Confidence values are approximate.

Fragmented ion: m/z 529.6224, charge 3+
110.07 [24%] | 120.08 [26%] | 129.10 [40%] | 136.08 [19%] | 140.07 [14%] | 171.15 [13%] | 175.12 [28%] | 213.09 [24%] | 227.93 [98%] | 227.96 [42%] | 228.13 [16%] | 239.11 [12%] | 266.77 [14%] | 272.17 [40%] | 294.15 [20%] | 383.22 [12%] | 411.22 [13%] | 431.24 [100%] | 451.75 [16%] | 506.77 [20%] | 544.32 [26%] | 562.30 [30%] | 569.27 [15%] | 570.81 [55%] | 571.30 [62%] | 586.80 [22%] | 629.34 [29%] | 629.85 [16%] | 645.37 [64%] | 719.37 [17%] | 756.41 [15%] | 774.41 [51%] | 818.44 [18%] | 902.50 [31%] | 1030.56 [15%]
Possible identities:
- ETVVQQKETLGAQR (secure)
PTMs: none
Bonds covered: 8 of 13
Neutral mass: 1585.845 Da
Peak identities:
m/z 175.12: y_1+
m/z 213.09: b_2-H2O+
m/z 228.13: int VQ
m/z 411.22: b_4-H2O+
m/z 431.24: y_4+
m/z 451.75: y_8++
m/z 506.77: y_9-H2O++
m/z 544.32: y_5+
m/z 570.81: y_10-H2O++
m/z 571.30: y_10-NH3++
m/z 629.34: y_11++
m/z 645.37: y_6+
m/z 756.41: y_7-H2O+
m/z 774.41: y_7+
m/z 902.50: y_8+
m/z 1030.56: y_9+

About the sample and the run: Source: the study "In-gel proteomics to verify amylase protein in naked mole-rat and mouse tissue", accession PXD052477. The study covers Mus musculus and Heterocephalus glaber. Sample conditions: extract: in-gel tryptic digest. Proteolysis was carried out with trypsin. Spectra were recorded on Orbitrap Exploris 480 using HCD fragmentation.